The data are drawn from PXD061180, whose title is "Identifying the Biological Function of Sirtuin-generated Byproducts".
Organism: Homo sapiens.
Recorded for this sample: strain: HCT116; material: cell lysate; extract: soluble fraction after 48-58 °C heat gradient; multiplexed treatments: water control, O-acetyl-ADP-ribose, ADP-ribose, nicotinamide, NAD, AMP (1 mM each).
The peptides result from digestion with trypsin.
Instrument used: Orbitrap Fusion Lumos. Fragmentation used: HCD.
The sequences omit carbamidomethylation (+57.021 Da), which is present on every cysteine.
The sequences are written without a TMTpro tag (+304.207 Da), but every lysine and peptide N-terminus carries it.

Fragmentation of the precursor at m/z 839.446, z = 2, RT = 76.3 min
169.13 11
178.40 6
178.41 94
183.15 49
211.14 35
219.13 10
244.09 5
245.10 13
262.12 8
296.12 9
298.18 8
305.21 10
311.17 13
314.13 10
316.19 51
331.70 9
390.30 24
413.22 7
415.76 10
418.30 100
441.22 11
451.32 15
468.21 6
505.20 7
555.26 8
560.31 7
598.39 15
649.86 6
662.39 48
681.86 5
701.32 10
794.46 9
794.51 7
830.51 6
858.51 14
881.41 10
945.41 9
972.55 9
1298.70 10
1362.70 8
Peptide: IPM(ox)PVNFNEPLS (confidence 0.98)
PTMs: oxidation on M3
Calculated monoisotopic mass: 1676.8768 Da
Explained intensity: 53%
Bonds covered: 6 of 11
Ions assigned:
418.30	b1+
316.19	y3+
662.39	b3+
390.30	a1+
598.39	b3-CH4SO+
858.51	b5+
311.17	int PVN
441.22	int PM(ox)PV
701.32	int PVNFNE
219.13	y2+
305.21	tag ion
1298.70	b9-CH4SO+
972.55	b6+
555.26	int PM(ox)PVN
298.18	y3-H2O+
1362.70	b9+
505.20	int NFNE
794.51	b5-CH4SO+
830.51	a5+